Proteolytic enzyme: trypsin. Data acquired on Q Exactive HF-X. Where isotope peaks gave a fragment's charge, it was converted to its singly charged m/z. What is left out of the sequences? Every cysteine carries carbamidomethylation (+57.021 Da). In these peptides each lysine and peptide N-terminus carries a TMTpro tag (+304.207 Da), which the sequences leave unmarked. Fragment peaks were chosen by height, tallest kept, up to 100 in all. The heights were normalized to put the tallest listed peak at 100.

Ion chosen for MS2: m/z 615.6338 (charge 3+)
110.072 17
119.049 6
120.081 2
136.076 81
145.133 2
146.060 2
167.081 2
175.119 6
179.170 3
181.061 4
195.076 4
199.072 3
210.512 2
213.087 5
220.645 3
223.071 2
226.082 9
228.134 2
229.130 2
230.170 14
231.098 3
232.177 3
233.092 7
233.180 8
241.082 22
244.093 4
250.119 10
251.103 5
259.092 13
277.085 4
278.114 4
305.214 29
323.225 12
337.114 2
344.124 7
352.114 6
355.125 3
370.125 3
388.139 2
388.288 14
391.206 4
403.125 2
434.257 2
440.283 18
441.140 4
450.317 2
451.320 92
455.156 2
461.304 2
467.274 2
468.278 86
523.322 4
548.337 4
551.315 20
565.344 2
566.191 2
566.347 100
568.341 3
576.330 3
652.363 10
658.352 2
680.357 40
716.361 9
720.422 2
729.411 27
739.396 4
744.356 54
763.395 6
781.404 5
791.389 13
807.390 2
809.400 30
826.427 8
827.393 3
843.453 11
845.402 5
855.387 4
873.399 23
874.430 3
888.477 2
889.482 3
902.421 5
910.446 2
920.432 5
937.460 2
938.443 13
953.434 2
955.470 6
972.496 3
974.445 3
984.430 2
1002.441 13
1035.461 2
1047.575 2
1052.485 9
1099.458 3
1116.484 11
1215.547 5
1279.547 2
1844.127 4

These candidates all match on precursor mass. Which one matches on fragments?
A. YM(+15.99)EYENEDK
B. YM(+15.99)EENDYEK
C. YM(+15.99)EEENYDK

(C)
Matching the b and y ions to the spectrum gives 5 for A, 5 for B and 11 for C.

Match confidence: confident, 99%
What each peak is:
mz,ion
451.320,y1 +K
566.347,y2 +D
729.411,y3 +Y
843.453,y4 +N
972.496,y5 +E
468.278,b1 +Y
744.356,b3 +M(+15.99)E
873.399,b4 +E
1002.441,b5 +E
1116.484,b6 +N
1279.547,b7 +Y
548.337,y2-H2O
826.427,y4-NH3
955.470,y5-NH3
551.315,b2-CH4SO
680.357,b3-CH4SO
809.400,b4-CH4SO
855.387,b4-H2O
938.443,b5-CH4SO
984.430,b5-H2O
1052.485,b6-CH4SO
1099.458,b6-NH3
1215.547,b7-CH4SO
440.283,a1
716.361,a3
845.402,a4
974.445,a5
226.082,int(EN-H2O)
231.098,int(EE-CO)
241.082,int(EE-H2O)
244.093,int(EN)
250.119,int(NY-CO)
259.092,int(EE)
277.085,int(M(+15.99)E)
278.114,int(NY)
136.076,immonium Y
305.214,whole tag